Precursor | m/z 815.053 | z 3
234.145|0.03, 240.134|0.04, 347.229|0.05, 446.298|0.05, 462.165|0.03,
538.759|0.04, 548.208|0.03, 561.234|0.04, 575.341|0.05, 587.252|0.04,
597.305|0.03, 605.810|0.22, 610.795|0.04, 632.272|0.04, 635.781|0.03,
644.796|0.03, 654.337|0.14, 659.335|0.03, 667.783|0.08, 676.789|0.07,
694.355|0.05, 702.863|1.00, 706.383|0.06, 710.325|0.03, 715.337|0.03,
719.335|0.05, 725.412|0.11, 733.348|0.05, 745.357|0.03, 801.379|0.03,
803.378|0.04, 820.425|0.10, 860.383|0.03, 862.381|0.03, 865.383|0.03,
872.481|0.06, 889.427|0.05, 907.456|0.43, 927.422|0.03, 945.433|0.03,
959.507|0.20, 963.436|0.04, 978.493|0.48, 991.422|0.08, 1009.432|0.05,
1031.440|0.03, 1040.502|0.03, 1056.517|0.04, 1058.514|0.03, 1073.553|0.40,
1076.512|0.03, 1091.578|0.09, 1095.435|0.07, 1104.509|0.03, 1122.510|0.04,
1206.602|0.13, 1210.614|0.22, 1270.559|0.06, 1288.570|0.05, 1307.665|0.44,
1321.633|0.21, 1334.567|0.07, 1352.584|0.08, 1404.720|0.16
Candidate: EKSEMKM[Oxidation]EIDDLASNMEVISK 95%
PTMs: oxidation on M7
Elemental formula: C100H171N25O39S3
Share of listed intensity explained: 38%
Bond coverage: 13 of 20
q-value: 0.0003
From protein: Myosin-1 (Myh1, Q5SX40)
Protein positions: 1227-1247
Neutral mass: 2442.137 Da
Order taken from the database: E1-K6, M7-E8, S20-K21
Explained peaks: 234.15 is y2, 347.23 is y3, 446.30 is y4, 575.34 is y5, 706.38 is y6, 820.43 is y7, 907.46 is y8, 978.49 is y9, 1091.58 is y10, 1206.60 is y11, 1321.63 is y12, 733.35 is b6, 1009.43 is b8, 1122.51 is b9, 676.79 is b11²⁺, 240.13 is b2-H2O, 587.25 is b5-H2O, 862.38 is b7-H2O, 945.43 is b8-CH4SO, 991.42 is b8-H2O, 1058.51 is b9-CH4SO, 1104.51 is b9-H2O, 1288.57 is b11-CH4SO, 1334.57 is b11-H2O, 667.78 is b11-H2O²⁺, 860.38 is b15-H2O²⁺, 462.17 is internal SNME

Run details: Species sampled: Mus musculus. Sample details: strain: CBB6F1; material: mandible (dentary); genotype: wild type; treatment: post-mortem at 21 °C; time: 24 h post-mortem. Protease used: trypsin. Data acquired on Q Exactive.